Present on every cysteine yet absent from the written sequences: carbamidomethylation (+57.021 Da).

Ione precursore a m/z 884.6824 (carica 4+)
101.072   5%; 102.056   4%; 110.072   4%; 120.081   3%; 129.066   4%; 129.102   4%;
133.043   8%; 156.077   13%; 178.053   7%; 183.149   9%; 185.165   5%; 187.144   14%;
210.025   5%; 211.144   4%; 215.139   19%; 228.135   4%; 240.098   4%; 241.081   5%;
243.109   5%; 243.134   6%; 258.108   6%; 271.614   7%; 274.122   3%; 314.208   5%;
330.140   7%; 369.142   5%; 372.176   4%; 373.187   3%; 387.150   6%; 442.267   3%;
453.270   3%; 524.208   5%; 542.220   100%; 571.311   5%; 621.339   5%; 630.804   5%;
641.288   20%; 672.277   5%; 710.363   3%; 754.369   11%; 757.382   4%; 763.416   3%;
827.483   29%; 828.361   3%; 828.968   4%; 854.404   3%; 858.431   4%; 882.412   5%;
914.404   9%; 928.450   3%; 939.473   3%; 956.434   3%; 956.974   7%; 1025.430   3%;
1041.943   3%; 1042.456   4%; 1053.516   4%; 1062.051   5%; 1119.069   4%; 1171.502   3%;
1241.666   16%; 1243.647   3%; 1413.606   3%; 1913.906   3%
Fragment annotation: y5 at 542.220, y6 at 641.288, b2 at 215.139, b10 at 1241.666, a2 at 187.144, y1 at 156.077, y7 at 754.369, y8 at 914.404, internal PI-CO at 183.149, imm(C(cam)) at 133.043, y3 at 330.140, b16++ at 956.974, y5++ at 271.614, internal QE at 258.108, internal EEQ at 387.150, internal LE at 243.134, y5-H2O at 524.208, internal PGQTCQ at 672.277, imm(Q) at 101.072, b5 at 571.311, b3 at 314.208, b18++ at 1062.051, internal EEQ-H2O at 369.142, b10++ at 621.339, y2 at 243.109, y9 at 1042.456, imm(H) at 110.072, imm(E) at 102.056, b7 at 858.431, internal PI at 211.144, internal LEE at 372.176, b6 at 757.382, b18-NH3++ at 1053.516, internal VQ at 228.135, internal QE-H2O at 240.098, y10 at 1171.502, b4 at 442.267, y9-NH3 at 1025.430, internal CL at 274.122, internal PILE at 453.270, internal CLV at 373.187, y16++ at 956.434
Matches:
1. TLVQEWTVQRPGQTCQPILEEQCLVPDSSH, probability 0.99
PTMs: only the fixed ones | Formula: C151H239N43O51S2 | Monoisotopic mass: 3534.6872 Da | Organism: Homo sapiens | Measured neutral mass: 3534.700 Da | Residues whose order the peaks leave open: T1-L2, V8-R10, P11-T14, C15-Q16, P17-I18, L19-E20, P26-D27

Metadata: Biological source: Homo sapiens. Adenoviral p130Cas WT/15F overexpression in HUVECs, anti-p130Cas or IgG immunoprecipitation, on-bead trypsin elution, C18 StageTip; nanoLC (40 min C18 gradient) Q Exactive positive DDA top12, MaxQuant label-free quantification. Recorded for this sample: strain: HUVEC; material: endothelial cell lysate immunoprecipitate; treatment: untreated; time: 0 min; method: nanoLC-MS/MS Q Exactive, label-free DDA. Fragmentation: HCD.